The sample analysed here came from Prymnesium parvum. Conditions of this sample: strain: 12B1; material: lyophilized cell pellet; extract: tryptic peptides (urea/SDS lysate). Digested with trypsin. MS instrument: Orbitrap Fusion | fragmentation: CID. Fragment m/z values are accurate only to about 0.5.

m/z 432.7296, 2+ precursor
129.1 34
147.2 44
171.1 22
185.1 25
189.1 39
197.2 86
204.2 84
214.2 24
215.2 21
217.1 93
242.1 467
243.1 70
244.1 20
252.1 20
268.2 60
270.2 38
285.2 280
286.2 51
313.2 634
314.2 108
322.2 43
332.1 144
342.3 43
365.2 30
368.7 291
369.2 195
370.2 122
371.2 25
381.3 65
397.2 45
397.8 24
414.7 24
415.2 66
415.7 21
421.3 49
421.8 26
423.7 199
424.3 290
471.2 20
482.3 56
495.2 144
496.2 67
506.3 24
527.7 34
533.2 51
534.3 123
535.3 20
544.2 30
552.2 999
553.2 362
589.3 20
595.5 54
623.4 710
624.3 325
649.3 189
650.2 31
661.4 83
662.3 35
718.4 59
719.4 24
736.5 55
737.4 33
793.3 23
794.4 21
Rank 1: AGLAGYQGK (0.99)
Precursor mass error: -6.3 ppm; Intensity explained: 68%; Bonds covered: 8 of 8; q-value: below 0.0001; Protein: Uncharacterized protein (AB1Y20_007093, A0AB34J277); Organism: Prymnesium parvum; Precursor neutral mass: 863.445 Da; Residues the ladder does not order: none
Interpreted peaks: 147.2 y1, 204.2 y2, 214.2 a3, 242.1 b3, 313.2 b4, 332.1 y3, 342.3 a5, 368.7 y7^2+, 370.2 b5, 371.2 b5 iso1, 397.2 y8^2+, 423.7 precursor-H2O^2+, 495.2 y4, 533.2 b6, 534.3 y5-H2O, 552.2 y5, 553.2 y5 iso1, 623.4 y6, 624.3 y6 iso1, 661.4 b7, 662.3 b7 iso1, 718.4 b8, 736.5 y7, 737.4 y7 iso1